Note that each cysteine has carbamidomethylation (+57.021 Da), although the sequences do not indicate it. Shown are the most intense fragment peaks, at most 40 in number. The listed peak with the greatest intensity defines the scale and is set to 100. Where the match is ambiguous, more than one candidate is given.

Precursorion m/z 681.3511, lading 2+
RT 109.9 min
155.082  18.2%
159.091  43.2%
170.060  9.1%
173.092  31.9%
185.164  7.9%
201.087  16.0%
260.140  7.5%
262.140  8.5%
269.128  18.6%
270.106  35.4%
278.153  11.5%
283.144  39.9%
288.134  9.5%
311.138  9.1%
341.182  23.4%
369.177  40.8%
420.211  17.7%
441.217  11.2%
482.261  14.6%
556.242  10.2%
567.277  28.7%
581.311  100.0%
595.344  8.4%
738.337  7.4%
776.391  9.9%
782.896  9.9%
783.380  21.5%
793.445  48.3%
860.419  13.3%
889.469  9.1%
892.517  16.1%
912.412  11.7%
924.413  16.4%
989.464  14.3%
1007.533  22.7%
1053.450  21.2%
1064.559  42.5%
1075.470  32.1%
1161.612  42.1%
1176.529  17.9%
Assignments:
* 581.311 = y_11++
* 793.445 = y_7+
* 1064.559 = y_10+
* 1161.612 = y_11+
* 369.177 = int. PGDV
* 270.106 = int. PGD
* 173.092 = a_2+
* 567.277 = y_5+
* 1007.533 = y_9+
* 155.082 = int. PG
* 420.211 = y_4+
* 892.517 = y_8+
* 201.087 = b_2+
* 482.261 = int. PGDVI
* 262.140 = y_2+
* 595.344 = int. PGDVIL
Top hit: AEPGDVILFSADK
Chance of being right: 0.99
Molecular formula: C61H96N14O21; Monoisotopic mass: 1360.6874 Da; Mass error: +0.1 ppm; Intensity explained: 56%; Residues whose order the peaks leave open: A1-E2, S10-A11, D12-K13

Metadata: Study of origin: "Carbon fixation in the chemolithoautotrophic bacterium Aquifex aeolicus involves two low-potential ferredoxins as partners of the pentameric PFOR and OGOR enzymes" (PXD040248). Species sampled: Aquifex aeolicus. Recorded for this sample: strain: VF5; material: cells; medium: SME mineral medium with thiosulfate under H2/CO2; time: late exponential phase; extract: total protein extract (5% SDS), S-Trap digestion. Digestion: trypsin. Instrument: Q Exactive (fragmentation by HCD).